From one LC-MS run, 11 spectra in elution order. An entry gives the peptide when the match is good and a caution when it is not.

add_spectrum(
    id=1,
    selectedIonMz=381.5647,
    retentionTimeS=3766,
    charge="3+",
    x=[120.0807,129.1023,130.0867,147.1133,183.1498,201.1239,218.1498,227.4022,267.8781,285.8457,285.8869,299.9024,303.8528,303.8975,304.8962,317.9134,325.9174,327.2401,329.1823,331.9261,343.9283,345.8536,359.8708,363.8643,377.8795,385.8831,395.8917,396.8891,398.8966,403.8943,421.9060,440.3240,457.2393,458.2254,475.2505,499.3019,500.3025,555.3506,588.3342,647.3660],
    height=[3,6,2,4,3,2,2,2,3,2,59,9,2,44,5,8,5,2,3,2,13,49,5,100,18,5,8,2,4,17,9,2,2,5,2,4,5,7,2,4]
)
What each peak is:
ion	m/z
y1	147.1133
y2	218.1498
y4	475.2505
y5	588.3342
b3	327.2401
b4	440.3240
b5	555.3506
y1-H2O	129.1023
y1-NH3	130.0867
y2-NH3	201.1239
y3-H2O	329.1823
y4-H2O	457.2393
y4-NH3	458.2254
Proposed peptide: KVVLDLQEAK
Confidence in the match: fairly high, 90%
Chemical formula: C51H91N13O16 | Monoisotopic mass: 1141.6707 Da | Bonds covered: 6 of 9 | Organism: Streptococcus pneumoniae

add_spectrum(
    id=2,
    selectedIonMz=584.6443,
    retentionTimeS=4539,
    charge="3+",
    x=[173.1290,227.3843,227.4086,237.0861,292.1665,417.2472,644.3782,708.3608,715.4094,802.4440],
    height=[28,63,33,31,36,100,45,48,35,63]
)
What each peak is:
ion	m/z
y4	417.2472
y6	644.3782
y7	715.4094
y8	802.4440
b2	292.1665
b6	708.3608
Proposed peptide: YKDLTSLESANIAAQK
Confidence in the match: fairly high, 90%
Chemical formula: C76H126N20O27 | Monoisotopic mass: 1750.9101 Da | Bonds covered: 6 of 15 | Organism: Streptococcus pneumoniae

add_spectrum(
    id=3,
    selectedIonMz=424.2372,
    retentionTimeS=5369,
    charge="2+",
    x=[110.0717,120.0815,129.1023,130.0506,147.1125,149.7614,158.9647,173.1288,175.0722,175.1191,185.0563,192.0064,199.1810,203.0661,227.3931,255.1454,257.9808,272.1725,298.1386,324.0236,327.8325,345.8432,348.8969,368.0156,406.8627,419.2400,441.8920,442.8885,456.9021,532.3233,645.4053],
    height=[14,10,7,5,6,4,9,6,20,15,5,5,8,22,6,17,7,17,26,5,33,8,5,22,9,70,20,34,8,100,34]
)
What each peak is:
ion	m/z
y1	175.1191
y2	272.1725
y3	419.2400
y4	532.3233
y5	645.4053
b2	203.0661
y2-NH3	255.1454
b2-H2O	185.0563
b3-H2O	298.1386
a2	175.0722
imm F	120.0815
Proposed peptide: DSLLFPR
Confidence in the match: fairly high, 85%
Other contenders: DSILFPR - very low, 10%
The I/L forms fit the peaks equally well.
Chemical formula: C39H62N10O11 | Monoisotopic mass: 846.4600 Da | Bonds covered: 5 of 6 | Organism: Streptococcus pneumoniae

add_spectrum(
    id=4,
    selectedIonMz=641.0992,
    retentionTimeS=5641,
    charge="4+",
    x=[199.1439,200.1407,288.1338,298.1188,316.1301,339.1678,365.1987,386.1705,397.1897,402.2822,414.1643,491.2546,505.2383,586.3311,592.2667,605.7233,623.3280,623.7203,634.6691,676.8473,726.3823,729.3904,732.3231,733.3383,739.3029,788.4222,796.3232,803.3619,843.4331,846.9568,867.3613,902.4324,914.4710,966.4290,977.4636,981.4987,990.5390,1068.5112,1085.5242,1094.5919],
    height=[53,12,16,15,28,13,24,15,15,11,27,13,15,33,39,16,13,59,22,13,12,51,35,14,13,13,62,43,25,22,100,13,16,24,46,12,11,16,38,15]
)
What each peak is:
ion	m/z
y3	402.2822
y6	729.3904
y6^2	365.1987
y7	843.4331
y8	914.4710
y22^3	788.4222
b2	199.1439
y10-NH3	1068.5112
Proposed peptide: VVAPTDPDRVVTIIGNANPDDKVR
Confidence in the match: fairly high, 90%
Chemical formula: C110H185N33O37 | Monoisotopic mass: 2560.3609 Da | Bonds covered: 5 of 23 | Organism: Streptococcus pneumoniae

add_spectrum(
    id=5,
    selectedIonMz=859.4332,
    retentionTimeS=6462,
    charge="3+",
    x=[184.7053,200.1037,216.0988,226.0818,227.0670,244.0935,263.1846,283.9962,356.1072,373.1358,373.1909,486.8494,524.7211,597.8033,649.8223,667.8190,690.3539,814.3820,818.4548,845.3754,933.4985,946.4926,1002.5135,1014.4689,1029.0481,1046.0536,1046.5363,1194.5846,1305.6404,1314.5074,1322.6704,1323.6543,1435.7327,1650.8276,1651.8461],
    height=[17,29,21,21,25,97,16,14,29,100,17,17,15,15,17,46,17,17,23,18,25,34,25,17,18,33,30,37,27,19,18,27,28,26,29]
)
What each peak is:
ion	m/z
y7	818.4548
y8	933.4985
y10	1194.5846
y10^2	597.8033
y11	1322.6704
y12	1435.7327
y14	1650.8276
y16^2	946.4926
y18^2	1046.0536
b2	244.0935
b3	373.1358
y11-NH3	1305.6404
b2-H2O	226.0818
b2-NH3	227.0670
b3-NH3	356.1072
a2	216.0988
internal AQ	200.1037
Proposed peptide: DQEIAQLQSQIQNFDTEKELAK
Confidence in the match: fairly high, 90%
Chemical formula: C110H178N30O41 | Monoisotopic mass: 2575.2766 Da | Bonds covered: 10 of 21 | Organism: Streptococcus pneumoniae

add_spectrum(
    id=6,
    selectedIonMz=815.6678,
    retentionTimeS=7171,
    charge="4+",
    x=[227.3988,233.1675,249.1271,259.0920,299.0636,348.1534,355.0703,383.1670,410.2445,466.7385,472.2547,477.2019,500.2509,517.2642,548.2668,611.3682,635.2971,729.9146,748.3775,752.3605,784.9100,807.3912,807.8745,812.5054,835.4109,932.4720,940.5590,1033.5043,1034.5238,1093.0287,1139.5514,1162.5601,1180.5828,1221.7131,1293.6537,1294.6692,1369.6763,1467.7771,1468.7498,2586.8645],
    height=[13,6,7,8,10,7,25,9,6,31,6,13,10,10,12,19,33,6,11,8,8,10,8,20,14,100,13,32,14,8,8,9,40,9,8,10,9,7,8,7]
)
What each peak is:
ion	m/z
y5	548.2668
y6	635.2971
y7	748.3775
y8	835.4109
y9	932.4720
y9^2	466.7385
y10	1033.5043
y10^2	517.2642
y11	1180.5828
y12	1293.6537
b3	348.1534
b4	477.2019
b10	1139.5514
b13	1467.7771
b14^2	784.9100
y11-H2O	1162.5601
internal EE	259.0920
Proposed peptide: AFEEIEIGHIQTVTGAGGGVIFTPSISSQDAK
Confidence in the match: fairly high, 90%
Chemical formula: C144H227N37O49 | Monoisotopic mass: 3258.6408 Da | Bonds covered: 13 of 31 | Organism: Streptococcus pneumoniae

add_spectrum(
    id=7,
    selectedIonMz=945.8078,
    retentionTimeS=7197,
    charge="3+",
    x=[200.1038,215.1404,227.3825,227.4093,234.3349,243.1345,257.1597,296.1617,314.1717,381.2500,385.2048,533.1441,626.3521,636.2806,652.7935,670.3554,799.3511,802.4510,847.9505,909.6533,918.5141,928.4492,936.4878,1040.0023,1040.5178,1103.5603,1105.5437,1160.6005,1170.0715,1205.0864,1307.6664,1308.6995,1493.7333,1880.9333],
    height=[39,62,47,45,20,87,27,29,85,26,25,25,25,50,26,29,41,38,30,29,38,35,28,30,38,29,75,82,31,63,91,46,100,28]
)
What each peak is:
ion	m/z
y7	802.4510
y10	1103.5603
y11	1160.6005
y12	1307.6664
y13	1493.7333
y19^2	1040.0023
y20^2	1105.5437
y22^2	1205.0864
b2	243.1345
b3	314.1717
b6	626.3521
b3-H2O	296.1617
a2	215.1404
internal AQ	200.1038
Proposed peptide: ELAIAQMQAGETVWFGSDVGQLSNRK
Confidence in the match: fairly high, 90%
Chemical formula: C123H195N35O40S | Monoisotopic mass: 2834.4021 Da | Bonds covered: 10 of 25 | Organism: Streptococcus pneumoniae

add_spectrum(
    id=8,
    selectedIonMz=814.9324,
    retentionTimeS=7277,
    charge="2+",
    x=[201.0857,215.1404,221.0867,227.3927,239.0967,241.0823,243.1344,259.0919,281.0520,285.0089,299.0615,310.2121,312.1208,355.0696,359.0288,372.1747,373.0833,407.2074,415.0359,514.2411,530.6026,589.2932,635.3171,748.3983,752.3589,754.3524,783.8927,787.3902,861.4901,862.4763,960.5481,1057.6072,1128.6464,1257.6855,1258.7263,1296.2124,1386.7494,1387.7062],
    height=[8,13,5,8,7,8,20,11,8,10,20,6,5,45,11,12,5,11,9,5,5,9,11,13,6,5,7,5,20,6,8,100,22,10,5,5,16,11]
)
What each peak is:
ion	m/z
y3	407.2074
y5	635.3171
y6	748.3983
y7	861.4901
y8	960.5481
y9	1057.6072
y10	1128.6464
y11	1257.6855
y12	1386.7494
b2	243.1344
b3	372.1747
a2	215.1404
internal EA	201.0857
internal EE-H2O	241.0823
internal EE	259.0919
internal PVI	310.2121
Proposed peptide: IEEEAPVIIIDMTR
Confidence in the match: high, 99%
Chemical formula: C71H121N17O24S | Monoisotopic mass: 1627.8491 Da | Bonds covered: 9 of 13 | Organism: Streptococcus pneumoniae

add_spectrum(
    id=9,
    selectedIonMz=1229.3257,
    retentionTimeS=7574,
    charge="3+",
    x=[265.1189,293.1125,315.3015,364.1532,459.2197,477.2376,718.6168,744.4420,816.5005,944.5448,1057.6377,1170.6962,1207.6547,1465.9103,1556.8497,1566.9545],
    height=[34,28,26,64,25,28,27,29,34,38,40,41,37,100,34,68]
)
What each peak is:
ion	m/z
y9	944.5448
y10	1057.6377
y14	1465.9103
y15	1566.9545
b2	293.1125
b3	364.1532
b4	477.2376
b4-H2O	459.2197
a2	265.1189
Proposed peptide: EYAIVNLDQLNVFEDGAEVTPVVLIEAGIVKAEK
Confidence in the match: low, 60%

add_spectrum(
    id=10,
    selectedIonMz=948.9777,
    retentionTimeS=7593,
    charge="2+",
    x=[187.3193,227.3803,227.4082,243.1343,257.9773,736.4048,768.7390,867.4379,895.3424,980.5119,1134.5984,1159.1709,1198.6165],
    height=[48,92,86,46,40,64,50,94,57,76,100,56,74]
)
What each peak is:
ion	m/z
y6	736.4048
y7	867.4379
y8	980.5119
y10	1198.6165
b2	243.1343
y10-CH4SO	1134.5984
Proposed peptide: ELVDEIAM[Oxidation]LMGYEVLR
Confidence in the match: fairly high, 90%
Chemical formula: C83H137N19O27S2 | Monoisotopic mass: 1895.9373 Da | Bonds covered: 5 of 15 | Organism: Streptococcus pneumoniae

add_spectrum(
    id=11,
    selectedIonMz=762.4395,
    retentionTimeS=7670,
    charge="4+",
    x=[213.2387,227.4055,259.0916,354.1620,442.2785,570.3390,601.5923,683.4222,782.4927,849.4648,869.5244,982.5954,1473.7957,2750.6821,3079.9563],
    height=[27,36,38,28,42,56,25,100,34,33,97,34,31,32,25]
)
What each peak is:
ion	m/z
y4	442.2785
y5	570.3390
y6	683.4222
y7	782.4927
y8	869.5244
y9	982.5954
b2	259.0916
b3-H2O	354.1620
Proposed peptide: EEILALATLPNREGLLSMLLSVLQAPVR
Confidence in the match: fairly high, 90%
Chemical formula: C136H236N36O40S | Monoisotopic mass: 3045.7260 Da | Bonds covered: 7 of 27 | Organism: Streptococcus pneumoniae

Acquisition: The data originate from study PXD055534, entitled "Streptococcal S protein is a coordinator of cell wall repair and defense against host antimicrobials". The sample was taken from Streptococcus pneumoniae D39. The sample: strain: D39; material: cell lysate; medium: C+Y medium; time: exponential phase (OD600 0.2); extract: GFP-Trap pull-down. The sample was digested using trypsin. Instrument: Orbitrap Exploris 480.